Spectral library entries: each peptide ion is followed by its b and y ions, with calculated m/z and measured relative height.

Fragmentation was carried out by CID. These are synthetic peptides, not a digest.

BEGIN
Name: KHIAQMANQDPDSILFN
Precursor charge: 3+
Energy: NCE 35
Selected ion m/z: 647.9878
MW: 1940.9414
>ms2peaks
905.451   100% b_16++ | 831.917   82% b_15++ | 775.375   20% b_14++ | 280.129   7% y_2+ | 569.277   3% b_10++
920.436   3% y_8+ | 393.213   2% y_3+ | 907.431   2% y_16++ | 390.713   1% b_7++ | 511.764   1% b_9++
718.833   1% b_13++ | 805.409   1% y_7+
END

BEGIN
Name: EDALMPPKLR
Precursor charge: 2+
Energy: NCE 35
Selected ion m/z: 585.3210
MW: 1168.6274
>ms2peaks
610.404   100% y_5+ | 741.444   29% y_6+ | 463.286   22% y_8++ | 560.238   16% b_5+ | 316.114   10% b_3+
429.198   9% b_4+ | 305.705   7% y_5++ | 520.800   7% y_9++ | 854.528   6% y_7+ | 288.203   4% y_2+
513.351   4% y_4+ | 925.565   4% y_8+ | 371.226   3% y_6++ | 427.768   3% y_7++ | 245.077   2% b_2+
995.523   2% b_9+ | 175.119   1% y_1+ | 1040.592   1% y_9+
END

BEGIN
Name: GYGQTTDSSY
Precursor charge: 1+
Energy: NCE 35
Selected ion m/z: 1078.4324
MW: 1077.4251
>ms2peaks
723.294   100% b_7+ | 897.358   92% b_9+ | 810.326   59% b_8+ | 572.220   36% y_5+ | 673.268   33% y_6+
858.348   23% y_8+ | 507.220   21% b_5+ | 406.172   16% b_4+ | 608.267   15% b_6+ | 801.326   9% y_7+
471.172   3% y_4+
END

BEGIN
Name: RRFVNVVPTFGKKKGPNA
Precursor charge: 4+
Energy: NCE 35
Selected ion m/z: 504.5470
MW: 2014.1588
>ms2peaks
642.711   100% b_17+++ | 535.317   53% b_9++ | 484.793   50% b_8++ | 436.267   31% b_7++ | 572.827   29% y_11++
614.362   29% y_6+ | 637.362   28% b_11++ | 473.777   24% y_9++ | 460.278   21% b_3+ | 486.267   21% y_5+
604.697   21% b_16+++ | 386.732   17% b_6++ | 608.851   17% b_10++ | 701.409   17% b_12++ | 467.942   16% b_12+++
400.243   12% y_8++ | 553.339   12% b_14+++ | 671.896   10% y_13++ | 799.478   10% y_8+ | 620.360   9% y_17+++
622.362   9% y_12++ | 673.389   9% b_5+ | 337.198   7% b_5++ | 358.172   7% y_4+ | 371.732   7% y_7++
448.266   7% y_13+++ | 568.326   7% y_16+++ | 187.120   5% b_4+++ | 406.237   5% b_10+++ | 510.640   5% b_13+++
559.346   5% b_4+ | 307.685   3% y_6++ | 313.210   3% b_2+ | 357.214   3% b_9+++ | 382.221   3% y_11+++
415.243   3% y_12+++ | 425.244   3% b_11+++ | 524.301   3% y_10++ | 728.917   3% y_14++ | 742.457   3% y_7+
765.457   3% b_13++ | 772.458   3% b_6+ | 243.637   2% y_5++ | 301.151   2% y_3+ | 323.531   2% b_8+++
519.303   2% y_15+++ | 871.526   2% b_7+ | 946.547   2% y_9+
END

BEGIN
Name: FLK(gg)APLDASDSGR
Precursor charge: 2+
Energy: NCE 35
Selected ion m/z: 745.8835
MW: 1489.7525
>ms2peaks
917.432   100% y_9+ | 988.469   76% y_10+ | 615.807   73% y_11++ | 503.298   60% b_3+ | 574.335   54% b_4+
592.269   13% y_6+ | 707.295   12% y_7+ | 672.349   10% y_12++ | 410.693   9% y_8++ | 899.499   8% b_7+
319.172   6% y_3+ | 521.231   6% y_5+ | 1230.607   6% y_11+ | 784.472   5% b_6+ | 970.536   5% b_8+
485.771   4% b_8++ | 434.199   3% y_4+ | 586.801   3% b_10++ | 630.317   3% b_11++ | 671.388   3% b_5+
820.380   3% y_8+ | 1172.595   3% b_10+ | 1316.648   3% b_12+ | 261.160   2% b_2+ | 459.220   2% y_9++
529.287   2% b_9++ | 1057.568   2% b_9+ | 354.151   1% y_7++ | 392.739   1% b_6++ | 658.828   1% b_12++
END

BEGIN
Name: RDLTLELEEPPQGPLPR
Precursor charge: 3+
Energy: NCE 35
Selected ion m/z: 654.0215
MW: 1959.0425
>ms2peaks
431.251   100% y_8++ | 861.494   63% y_8+ | 550.285   55% b_9++ | 1099.563   48% b_9+ | 844.946   19% b_15++
539.330   15% y_5+ | 728.394   15% b_6+ | 970.520   14% b_8+ | 485.764   13% b_8++ | 486.267   13% b_4+
841.478   13% b_7+ | 495.772   12% y_9++ | 711.367   12% b_12++ | 764.441   11% y_7+ | 599.351   10% b_5+
272.135   9% b_2+ | 598.812   8% b_10++ | 739.878   8% b_13++ | 990.537   8% y_9+ | 382.724   7% y_7++
421.243   7% b_7++ | 482.309   6% y_4+ | 616.835   5% y_11++ | 243.637   3% b_4++ | 560.293   3% y_10++
241.658   2% y_4++ | 667.389   2% y_6+ | 681.357   2% y_12++ | 893.473   2% b_16++ | 1119.579   2% y_10+
385.219   1% b_3+
END